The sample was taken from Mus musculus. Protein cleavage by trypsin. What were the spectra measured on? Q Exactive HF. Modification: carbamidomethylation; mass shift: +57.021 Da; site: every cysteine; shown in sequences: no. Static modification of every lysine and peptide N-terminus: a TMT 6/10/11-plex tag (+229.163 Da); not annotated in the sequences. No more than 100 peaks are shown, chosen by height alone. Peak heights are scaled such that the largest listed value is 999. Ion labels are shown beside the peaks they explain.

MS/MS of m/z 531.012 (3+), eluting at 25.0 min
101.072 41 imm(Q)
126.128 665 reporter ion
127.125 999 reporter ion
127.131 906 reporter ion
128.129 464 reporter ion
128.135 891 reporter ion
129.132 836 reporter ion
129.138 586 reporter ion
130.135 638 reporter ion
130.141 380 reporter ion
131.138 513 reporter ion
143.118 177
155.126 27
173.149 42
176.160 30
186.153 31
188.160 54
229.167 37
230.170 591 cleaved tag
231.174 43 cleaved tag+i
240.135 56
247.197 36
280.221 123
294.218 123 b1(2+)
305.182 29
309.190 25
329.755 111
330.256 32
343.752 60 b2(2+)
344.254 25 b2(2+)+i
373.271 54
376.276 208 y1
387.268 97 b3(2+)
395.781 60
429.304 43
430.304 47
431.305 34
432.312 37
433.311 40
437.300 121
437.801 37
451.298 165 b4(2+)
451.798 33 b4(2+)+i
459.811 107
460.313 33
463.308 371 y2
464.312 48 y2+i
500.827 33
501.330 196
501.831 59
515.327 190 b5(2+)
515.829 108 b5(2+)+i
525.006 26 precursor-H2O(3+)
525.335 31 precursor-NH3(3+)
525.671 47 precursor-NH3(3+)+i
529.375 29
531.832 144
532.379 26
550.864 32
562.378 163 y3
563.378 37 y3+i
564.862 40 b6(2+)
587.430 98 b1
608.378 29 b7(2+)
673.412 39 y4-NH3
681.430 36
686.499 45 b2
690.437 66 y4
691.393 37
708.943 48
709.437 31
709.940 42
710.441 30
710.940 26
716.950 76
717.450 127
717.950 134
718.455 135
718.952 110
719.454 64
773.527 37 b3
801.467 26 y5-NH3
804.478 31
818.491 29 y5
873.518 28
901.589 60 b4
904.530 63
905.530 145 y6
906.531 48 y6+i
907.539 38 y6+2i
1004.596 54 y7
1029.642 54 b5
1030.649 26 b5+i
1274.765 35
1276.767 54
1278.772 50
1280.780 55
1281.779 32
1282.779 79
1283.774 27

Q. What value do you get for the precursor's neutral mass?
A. The expression (m/z − 1.00728) × 3 evaluates to 1590.014 Da.

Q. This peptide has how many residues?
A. Peptide length = 8 residues.

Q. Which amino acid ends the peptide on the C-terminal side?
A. Lysine [K].

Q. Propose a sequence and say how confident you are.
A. KVSQQVSK
Chance of being right: 0.99